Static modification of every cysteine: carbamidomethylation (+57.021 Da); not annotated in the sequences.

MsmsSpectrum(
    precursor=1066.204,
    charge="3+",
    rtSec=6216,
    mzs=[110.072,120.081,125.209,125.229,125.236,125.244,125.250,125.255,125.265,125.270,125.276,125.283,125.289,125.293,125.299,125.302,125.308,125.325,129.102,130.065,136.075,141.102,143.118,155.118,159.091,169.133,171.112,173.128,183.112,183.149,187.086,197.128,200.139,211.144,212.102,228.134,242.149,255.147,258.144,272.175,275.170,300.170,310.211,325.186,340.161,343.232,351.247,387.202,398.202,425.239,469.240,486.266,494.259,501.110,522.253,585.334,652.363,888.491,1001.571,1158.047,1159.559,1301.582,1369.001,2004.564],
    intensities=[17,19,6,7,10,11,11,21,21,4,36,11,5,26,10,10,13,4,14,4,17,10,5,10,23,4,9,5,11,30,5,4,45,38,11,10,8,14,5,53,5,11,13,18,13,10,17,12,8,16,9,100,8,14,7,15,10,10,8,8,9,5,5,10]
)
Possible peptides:
1) NLPLVDNICAYANSYHSYVIGFVVPNQK picked at isotope +1 (0.90)
PTMs: only the fixed ones | Chemical formula: C146H219N37O42S | Theoretical neutral mass: 3194.5859 Da | Backbone bonds with an ion: 8 of 27 | Organism: Homo sapiens | Observed mass: 3195.590 Da (M+1 peak)
Ions assigned: 110.07 is Imm-H, 120.08 is Imm-F, 129.10 is y1-H2O, 136.08 is Imm-Y, 200.14 is a2, 228.13 is b2, 258.14 is y2-NH3, 275.17 is y2, 310.21 is int(PLV), 325.19 is b3, 340.16 is int(PNQ), 425.24 is int(PLVD), 469.24 is y4-NH3, 486.27 is y4, 585.33 is y5, 652.36 is b6, 888.49 is y8, 1001.57 is y9

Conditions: Species: Homo sapiens. The sample: material: Burkitt lymphoma cells; extract: phosphotyrosine enrichment; method: Q Exactive LC-MS/MS. Enzyme: trypsin. Acquired with HCD fragmentation.